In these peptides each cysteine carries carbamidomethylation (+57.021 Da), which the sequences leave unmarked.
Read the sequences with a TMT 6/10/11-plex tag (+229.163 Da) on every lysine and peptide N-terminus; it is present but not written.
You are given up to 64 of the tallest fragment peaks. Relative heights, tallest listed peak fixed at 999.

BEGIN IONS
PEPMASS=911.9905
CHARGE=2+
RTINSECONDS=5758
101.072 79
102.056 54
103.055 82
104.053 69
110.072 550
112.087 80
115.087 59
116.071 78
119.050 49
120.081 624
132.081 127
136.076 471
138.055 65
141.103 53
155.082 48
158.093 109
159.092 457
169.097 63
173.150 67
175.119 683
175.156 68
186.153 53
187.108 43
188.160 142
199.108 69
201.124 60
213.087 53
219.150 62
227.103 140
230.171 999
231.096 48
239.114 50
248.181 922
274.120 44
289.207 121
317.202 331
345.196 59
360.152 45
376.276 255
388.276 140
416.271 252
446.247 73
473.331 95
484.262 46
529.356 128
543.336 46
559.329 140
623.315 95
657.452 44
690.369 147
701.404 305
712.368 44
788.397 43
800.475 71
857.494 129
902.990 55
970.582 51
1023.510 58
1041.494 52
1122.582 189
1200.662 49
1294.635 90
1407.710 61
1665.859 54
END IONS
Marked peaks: 102.056 E immonium, 112.087 R-NH3 immonium, 120.081 F immonium, 158.093 y1-NH3, 175.119 y1, 230.171 cleaved tag, 289.207 a1, 317.202 b1, 360.152 y3-NH3, 388.276 a2, 416.271 b2, 529.356 b3, 623.315 y5, 701.404 b5, 800.475 b6, 857.494 b7, 902.990 precursor-H2O++, 970.582 b8, 1023.510 y9, 1122.582 y10, 1200.662 b10, 1294.635 y12, 1407.710 y13
ID: SVLGDVGITEVFSDR
How sure: 0.99
PTMs: only the fixed ones | Formula: C77[13C]4H132N19[15N]O27 | Share of listed intensity explained: 48% | Bond coverage: 9 of 14 | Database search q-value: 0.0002 | Source protein: Alpha-1-antiproteinase (SERPINA1, P34955) | Position in protein: 323-337

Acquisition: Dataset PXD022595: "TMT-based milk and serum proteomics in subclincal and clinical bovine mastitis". Taxonomy: Bos taurus. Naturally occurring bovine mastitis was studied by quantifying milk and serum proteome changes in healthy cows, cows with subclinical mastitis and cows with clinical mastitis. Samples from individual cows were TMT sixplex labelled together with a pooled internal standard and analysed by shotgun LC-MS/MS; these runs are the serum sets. Recorded for this sample: material: serum. enzyme=trypsin. The measurements were made on Q Exactive.